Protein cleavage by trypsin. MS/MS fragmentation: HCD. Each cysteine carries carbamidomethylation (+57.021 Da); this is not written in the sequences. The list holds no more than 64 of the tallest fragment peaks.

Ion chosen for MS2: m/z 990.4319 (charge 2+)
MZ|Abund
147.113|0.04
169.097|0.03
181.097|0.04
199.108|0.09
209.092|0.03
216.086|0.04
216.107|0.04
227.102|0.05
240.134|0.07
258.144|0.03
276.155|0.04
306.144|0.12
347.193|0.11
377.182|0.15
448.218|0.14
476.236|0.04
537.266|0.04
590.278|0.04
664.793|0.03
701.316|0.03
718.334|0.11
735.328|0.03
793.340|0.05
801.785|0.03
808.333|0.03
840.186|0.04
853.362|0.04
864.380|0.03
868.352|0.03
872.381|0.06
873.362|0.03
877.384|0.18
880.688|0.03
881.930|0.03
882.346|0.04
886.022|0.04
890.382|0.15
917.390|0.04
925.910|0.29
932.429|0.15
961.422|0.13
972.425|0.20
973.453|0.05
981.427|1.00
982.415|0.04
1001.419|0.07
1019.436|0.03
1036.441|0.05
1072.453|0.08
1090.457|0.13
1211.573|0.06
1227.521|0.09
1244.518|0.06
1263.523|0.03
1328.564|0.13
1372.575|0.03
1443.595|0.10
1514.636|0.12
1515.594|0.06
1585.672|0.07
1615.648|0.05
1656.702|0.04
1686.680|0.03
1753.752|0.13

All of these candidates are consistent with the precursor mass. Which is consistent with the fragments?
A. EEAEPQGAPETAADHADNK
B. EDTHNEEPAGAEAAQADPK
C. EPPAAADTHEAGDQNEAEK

C fits best.

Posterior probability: 99%
Peak identities:
ion	m/z
y1	147.11
y2	276.16
y3	347.19
y4	476.24
y5	590.28
y6	718.33
y8	890.38
y9	961.42
y10	1090.46
y11	1227.52
y12	1328.56
y12++	664.79
y13	1443.60
y14	1514.64
y15	1585.67
y15++	793.34
y16	1656.70
y17	1753.75
y17++	877.38
y18++	925.91
b2	227.10
b6	537.27
b10	1019.44
y2-H2O	258.14
y6-NH3	701.32
y8-NH3	873.36
b2-H2O	209.09
b3-H2O	306.14
b4-H2O	377.18
b5-H2O	448.22
b8-H2O	735.33
b9-H2O	872.38
b13-H2O	1244.52
b14-H2O	1372.58
b16-H2O	1615.65
b16-H2O++	808.33
b17-H2O	1686.68
a2	199.11
precursor-H2O++	981.43
PA internal	169.10
PAA internal	240.13